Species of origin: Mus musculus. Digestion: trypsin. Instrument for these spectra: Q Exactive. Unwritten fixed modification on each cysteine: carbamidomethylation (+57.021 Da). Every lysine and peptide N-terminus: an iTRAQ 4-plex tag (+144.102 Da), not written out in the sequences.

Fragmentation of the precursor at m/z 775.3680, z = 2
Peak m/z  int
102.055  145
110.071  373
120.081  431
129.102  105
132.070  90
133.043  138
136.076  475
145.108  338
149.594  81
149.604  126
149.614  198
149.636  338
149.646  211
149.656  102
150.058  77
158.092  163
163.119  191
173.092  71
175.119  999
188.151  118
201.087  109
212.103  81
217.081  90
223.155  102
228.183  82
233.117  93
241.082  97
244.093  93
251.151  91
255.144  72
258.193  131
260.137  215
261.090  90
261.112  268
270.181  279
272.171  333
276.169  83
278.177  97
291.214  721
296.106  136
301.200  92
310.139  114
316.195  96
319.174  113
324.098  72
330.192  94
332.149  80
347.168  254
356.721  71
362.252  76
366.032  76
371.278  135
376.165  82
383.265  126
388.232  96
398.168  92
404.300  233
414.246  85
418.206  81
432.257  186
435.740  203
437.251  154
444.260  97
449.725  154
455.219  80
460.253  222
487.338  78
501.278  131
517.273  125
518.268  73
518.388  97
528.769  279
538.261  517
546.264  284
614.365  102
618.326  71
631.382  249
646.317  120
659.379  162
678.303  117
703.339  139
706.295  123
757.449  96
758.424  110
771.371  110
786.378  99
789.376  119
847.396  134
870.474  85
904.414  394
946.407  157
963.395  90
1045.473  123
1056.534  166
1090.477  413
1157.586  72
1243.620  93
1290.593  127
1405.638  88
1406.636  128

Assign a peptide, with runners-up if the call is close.
DSLGEGPPDSFER
ID confidence: 99%

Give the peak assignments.
175.119 (y1); 538.261 (y4); 847.396 (y7); 904.414 (y8); 1090.477 (y10); 1290.593 (y12); 260.137 (b1); 347.168 (b2); 460.253 (b3); 517.273 (b4); 646.317 (b5); 703.339 (b6); 158.092 (y1-NH3); 319.174 (a2); 432.257 (a3); 618.326 (a5); 244.093 (internal GEG); 310.139 (internal PPD); 102.055 (E immonium); 120.081 (F immonium); 145.108 (intact tag)

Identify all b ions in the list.
b1, b2, b3, b4, b5 and b6.

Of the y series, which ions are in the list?
y1, y4, y7, y8, y10 and y12.

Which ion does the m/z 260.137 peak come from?
The peak at m/z 260.137 is the ion b1, which here means the first residue (D), charge 1+.